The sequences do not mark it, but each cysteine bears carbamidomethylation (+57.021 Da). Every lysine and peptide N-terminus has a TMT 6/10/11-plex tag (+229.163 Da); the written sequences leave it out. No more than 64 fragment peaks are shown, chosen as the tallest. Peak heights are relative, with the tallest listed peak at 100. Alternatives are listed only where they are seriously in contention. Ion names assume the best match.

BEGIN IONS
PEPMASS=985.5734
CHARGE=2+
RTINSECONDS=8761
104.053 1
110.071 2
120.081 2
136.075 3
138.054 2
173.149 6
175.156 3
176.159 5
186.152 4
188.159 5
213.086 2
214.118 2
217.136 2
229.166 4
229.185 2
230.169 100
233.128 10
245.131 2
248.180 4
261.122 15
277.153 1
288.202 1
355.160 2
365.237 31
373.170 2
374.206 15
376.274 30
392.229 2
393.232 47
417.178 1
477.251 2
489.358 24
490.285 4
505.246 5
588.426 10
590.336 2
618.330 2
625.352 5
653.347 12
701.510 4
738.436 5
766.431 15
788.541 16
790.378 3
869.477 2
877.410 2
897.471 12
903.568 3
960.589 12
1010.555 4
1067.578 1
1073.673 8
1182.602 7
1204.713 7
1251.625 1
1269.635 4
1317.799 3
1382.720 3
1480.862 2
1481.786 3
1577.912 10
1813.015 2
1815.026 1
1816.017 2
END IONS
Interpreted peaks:
y1	376.274
y2	489.358
y3	588.426
y4	701.510
y5	788.541
y6	903.568
y7	960.589
y8	1073.673
y9	1204.713
y10	1317.799
y11	1480.862
y12	1577.912
b1	393.232
b2	490.285
b3	653.347
b4	766.431
b5	897.471
b6	1010.555
b7	1067.578
b8	1182.602
b9	1269.635
b10	1382.720
b11	1481.786
b9-H2O	1251.625
a1	365.237
a3	625.352
a4	738.436
a5	869.477
int. LM-CO	217.136
int. PY-CO	233.128
int. LM	245.131
int. PY	261.122
int. YL	277.153
int. LGDS	373.170
int. PYL	374.206
int. MLGD	417.178
int. PYLM	505.246
int. PYLML	618.330
Imm-M	104.053
Imm-Y	136.075
whole tag	230.169
Interpretation: YPYLMLGDSLVLK
Confidence in the match: 0.99
Lower-ranked matches: nothing close
Mods: only the fixed ones; Theoretical neutral mass: 1969.1364 Da; Mass error: -2.1 ppm; Intensity explained: 88%; Cleavages seen: 12 of 12; Protein match: Protein O-glucosyltransferase 3 (Poglut3, G5E897); Taxon: Mus musculus; Measured neutral mass: 1969.132 Da; Order not fixed by the main ion series: none

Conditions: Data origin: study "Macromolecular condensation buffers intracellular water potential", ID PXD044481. Origin (species): Mus musculus. Sample details: material: primary lung fibroblasts; tmt channels: control, hypoosmotic, hyperosmotic, low temperature, high temperature (duplicates) mixed in one run. The peptides come from proteins digested with trypsin. Mass spectrometer Q Exactive, fragmentation HCD.